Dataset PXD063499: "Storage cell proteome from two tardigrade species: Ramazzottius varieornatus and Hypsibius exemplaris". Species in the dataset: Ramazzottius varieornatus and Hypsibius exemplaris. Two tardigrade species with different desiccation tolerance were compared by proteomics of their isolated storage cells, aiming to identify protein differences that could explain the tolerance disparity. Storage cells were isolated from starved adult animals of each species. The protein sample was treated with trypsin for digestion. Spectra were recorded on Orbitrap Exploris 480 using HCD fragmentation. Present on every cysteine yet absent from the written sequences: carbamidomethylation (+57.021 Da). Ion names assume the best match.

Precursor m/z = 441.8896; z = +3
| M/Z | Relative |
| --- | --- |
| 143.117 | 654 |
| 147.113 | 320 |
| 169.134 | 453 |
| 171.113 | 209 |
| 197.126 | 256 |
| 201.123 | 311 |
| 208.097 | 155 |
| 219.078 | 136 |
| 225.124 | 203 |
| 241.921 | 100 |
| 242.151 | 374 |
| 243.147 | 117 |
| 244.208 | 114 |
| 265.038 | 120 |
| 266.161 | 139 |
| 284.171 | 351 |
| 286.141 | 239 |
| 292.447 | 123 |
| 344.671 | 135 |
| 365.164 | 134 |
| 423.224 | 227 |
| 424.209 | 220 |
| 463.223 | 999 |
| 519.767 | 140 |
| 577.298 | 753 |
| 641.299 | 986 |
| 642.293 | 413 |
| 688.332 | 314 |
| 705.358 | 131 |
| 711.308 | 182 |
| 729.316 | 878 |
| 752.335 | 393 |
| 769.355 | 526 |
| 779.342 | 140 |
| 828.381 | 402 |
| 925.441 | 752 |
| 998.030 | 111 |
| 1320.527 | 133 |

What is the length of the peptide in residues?
12 residues long.

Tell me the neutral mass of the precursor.
The calculation (m/z − 1.00728) × 3 returns 1322.647 Da.

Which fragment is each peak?
y1+ +K at 147.11, y2+ +H at 284.17, y5+ +END at 642.29, y6+ +S at 729.32, y6++ at 365.16, y7+ +V at 828.38, y8+ +P at 925.44, y8++ at 463.22, y9++ +L at 519.77, b2+ +VA at 171.11, b3+ +D at 286.14, y2-H2O+ at 266.16, y6-H2O+ at 711.31, a2+ at 143.12

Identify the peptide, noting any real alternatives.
{"VADLPVSENDHK": "99%"}